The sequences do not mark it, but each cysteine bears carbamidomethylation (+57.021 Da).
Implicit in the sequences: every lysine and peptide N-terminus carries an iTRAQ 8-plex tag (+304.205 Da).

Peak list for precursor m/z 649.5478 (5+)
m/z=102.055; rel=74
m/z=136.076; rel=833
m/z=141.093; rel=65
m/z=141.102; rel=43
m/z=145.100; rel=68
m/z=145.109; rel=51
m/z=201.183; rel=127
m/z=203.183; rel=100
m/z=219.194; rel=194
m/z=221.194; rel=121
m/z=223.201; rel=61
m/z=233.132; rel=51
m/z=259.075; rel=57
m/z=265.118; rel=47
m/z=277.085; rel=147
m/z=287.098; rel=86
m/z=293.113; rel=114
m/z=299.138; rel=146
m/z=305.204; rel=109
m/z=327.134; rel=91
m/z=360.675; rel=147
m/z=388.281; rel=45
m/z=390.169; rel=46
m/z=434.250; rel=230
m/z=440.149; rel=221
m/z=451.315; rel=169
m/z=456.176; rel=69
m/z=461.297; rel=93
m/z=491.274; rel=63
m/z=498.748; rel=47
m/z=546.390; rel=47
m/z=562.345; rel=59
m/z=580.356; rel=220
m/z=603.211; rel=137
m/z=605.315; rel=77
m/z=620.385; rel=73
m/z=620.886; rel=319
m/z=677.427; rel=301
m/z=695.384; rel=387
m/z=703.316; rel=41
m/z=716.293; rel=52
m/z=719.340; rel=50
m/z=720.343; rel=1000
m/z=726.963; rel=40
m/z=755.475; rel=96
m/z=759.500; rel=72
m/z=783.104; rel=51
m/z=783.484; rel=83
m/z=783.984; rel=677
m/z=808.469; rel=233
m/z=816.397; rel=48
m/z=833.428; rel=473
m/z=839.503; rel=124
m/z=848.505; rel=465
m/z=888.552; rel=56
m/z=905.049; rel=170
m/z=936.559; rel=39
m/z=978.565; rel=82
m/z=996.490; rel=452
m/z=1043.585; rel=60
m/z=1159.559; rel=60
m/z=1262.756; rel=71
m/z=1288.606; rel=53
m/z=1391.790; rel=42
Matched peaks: y1 at 451.32 | y2 at 580.36 | y3 at 695.38 | y4 at 808.47 | y5++ at 620.89 | y6++ at 677.43 | y7++ at 726.96 | y8++ at 755.48 | y9++ at 783.98 | y10++ at 848.51 | y11++ at 905.05 | y12++ at 978.57 | b1 at 434.25 | b2 at 491.27 | b3 at 605.32 | b4 at 720.34 | b5 at 833.43 | b6 at 996.49 | b7 at 1159.56 | b8 at 1288.61 | y2-H2O at 562.35 | y10-H2O++ at 839.50 | b4-NH3 at 703.32 | b5-NH3 at 816.40 | internal-EM(ox)-H2O at 259.08 | internal-YE-CO at 265.12 | internal-EM(ox) at 277.09 | internal-GND at 287.10 | internal-YE at 293.11 | internal-YY-CO at 299.14 | internal-YY at 327.13 | internal-EM(ox)I at 390.17 | internal-YEM(ox) at 440.15 | internal-YYE at 456.18 | internal-IK at 546.39 | internal-YYEM(ox) at 603.21 | E immonium at 102.06 | Y immonium at 136.08
Match: EGNDLYYEM(ox)IEGGVIKIDEK
Match probability: 99%
Also possible: n/a
Mods: oxidation on M9
Monoisotopic mass: 3242.7149 Da
Matched intensity: 80%
Measured neutral mass: 3242.703 Da
Order not fixed by the main ion series: none

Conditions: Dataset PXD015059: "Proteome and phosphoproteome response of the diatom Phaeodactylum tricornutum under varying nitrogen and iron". Sample organism: Phaeodactylum tricornutum. Recorded for this sample: material: cells; fraction: fraction 2. Data acquired on LTQ Orbitrap Velos.